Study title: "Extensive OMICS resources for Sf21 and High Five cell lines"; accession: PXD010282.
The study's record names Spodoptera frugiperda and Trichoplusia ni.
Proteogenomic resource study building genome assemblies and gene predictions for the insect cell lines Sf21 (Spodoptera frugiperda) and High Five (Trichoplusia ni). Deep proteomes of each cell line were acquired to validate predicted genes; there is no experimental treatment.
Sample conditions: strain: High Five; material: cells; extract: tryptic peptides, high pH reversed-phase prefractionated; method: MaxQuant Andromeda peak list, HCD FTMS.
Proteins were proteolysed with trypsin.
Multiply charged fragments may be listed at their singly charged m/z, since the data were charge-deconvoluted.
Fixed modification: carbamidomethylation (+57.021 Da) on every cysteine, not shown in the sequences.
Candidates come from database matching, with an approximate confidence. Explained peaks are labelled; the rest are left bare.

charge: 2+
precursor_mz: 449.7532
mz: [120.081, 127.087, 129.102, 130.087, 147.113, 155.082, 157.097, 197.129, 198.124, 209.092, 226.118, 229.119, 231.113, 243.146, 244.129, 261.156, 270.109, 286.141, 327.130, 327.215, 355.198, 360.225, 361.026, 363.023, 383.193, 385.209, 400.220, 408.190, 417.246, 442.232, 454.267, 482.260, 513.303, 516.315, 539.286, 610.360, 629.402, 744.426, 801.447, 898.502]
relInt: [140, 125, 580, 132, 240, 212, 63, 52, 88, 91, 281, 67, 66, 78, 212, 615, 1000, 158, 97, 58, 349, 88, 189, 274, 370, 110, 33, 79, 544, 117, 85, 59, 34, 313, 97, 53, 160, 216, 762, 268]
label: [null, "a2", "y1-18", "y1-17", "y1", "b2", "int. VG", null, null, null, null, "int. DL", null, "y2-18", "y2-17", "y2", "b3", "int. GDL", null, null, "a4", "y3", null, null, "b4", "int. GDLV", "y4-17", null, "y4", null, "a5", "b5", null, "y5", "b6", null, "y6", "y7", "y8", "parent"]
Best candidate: PGDLVGVNK
P(correct): 99%
Alternative assignments: n/a
PTMs: none
Chemical formula: C39H67N11O13
Calculated monoisotopic mass: 897.4920 Da
Error: -0.1 ppm
Intensity explained: 81%
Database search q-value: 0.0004
Neutral mass: 897.492 Da
Order not fixed by the main ion series: none